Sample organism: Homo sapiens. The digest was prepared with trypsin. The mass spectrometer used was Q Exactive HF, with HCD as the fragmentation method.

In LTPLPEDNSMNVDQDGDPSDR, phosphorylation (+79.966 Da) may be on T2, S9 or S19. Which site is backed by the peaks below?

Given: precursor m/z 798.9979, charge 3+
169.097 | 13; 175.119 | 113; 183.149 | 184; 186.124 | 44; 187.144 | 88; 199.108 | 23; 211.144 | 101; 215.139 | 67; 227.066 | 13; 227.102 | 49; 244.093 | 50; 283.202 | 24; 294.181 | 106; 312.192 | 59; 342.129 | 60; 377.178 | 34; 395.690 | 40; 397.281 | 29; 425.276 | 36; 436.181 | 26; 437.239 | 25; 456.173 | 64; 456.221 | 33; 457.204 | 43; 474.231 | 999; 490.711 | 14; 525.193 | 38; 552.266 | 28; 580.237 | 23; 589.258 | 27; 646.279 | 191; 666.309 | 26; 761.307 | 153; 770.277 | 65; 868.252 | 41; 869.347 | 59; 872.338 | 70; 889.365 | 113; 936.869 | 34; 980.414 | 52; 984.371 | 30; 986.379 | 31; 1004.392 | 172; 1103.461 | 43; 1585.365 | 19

Assigned site S9: LTPLPEDNS[+79.9663]MNVDQDGDPSDR. It is S9, and not T2, that fits b2 at 215.139, b3 at 312.192 and b4 at 425.276. Looking at y4 at 474.231, y6 at 646.279 and y9 at 1004.392, the match is with S9, not with S19.

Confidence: 99%
Annotation: 175.119 = y1, 183.149 = int(PL-CO), 187.144 = a2, 199.108 = int(TP), 211.144 = int(PL), 215.139 = b2, 227.102 = int(PE), 244.093 = int(DQ), 294.181 = b3-H2O, 312.192 = b3, 342.129 = int(PED), 377.178 = y3, 397.281 = a4, 425.276 = b4, 436.181 = y8-H2O^2, 437.239 = int(PLPE), 456.173 = int(PEDN), 456.221 = y4-H2O, 457.204 = y4-NH3, 474.231 = y4, 552.266 = int(PLPED), 589.258 = y5, 646.279 = y6, 666.309 = int(PLPEDN), 761.307 = y7, 872.338 = y8-NH3, 889.365 = y8, 936.869 = y17-H3PO4^2, 986.379 = y9-H2O, 1004.392 = y9, 1103.461 = y10